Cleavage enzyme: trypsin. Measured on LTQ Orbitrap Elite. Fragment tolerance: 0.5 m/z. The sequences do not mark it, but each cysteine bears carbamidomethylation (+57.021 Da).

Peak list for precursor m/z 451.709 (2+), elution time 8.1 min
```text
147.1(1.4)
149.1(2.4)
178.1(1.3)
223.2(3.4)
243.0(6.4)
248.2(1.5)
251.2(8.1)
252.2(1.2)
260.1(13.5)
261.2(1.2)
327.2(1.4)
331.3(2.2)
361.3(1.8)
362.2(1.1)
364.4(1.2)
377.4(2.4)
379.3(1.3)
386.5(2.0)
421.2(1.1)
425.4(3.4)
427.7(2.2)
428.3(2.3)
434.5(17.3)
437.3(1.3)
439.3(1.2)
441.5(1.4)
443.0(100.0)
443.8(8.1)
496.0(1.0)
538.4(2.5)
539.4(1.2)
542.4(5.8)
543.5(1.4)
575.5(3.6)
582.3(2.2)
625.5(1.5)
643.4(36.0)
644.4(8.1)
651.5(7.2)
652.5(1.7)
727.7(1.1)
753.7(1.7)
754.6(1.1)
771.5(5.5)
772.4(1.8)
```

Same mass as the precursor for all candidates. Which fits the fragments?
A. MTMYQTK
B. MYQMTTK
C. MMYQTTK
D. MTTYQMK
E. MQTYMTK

MQTYMTK, labeled E.

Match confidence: 99%
Fragment matches:
ion	m/z
b2	260.1
y6-H2O 2+	377.4
parent-H2O 2+	443.0
y4	542.4
y4 13C	543.5
y5	643.4
y5 13C	644.4
y6	771.5
y6 13C	772.4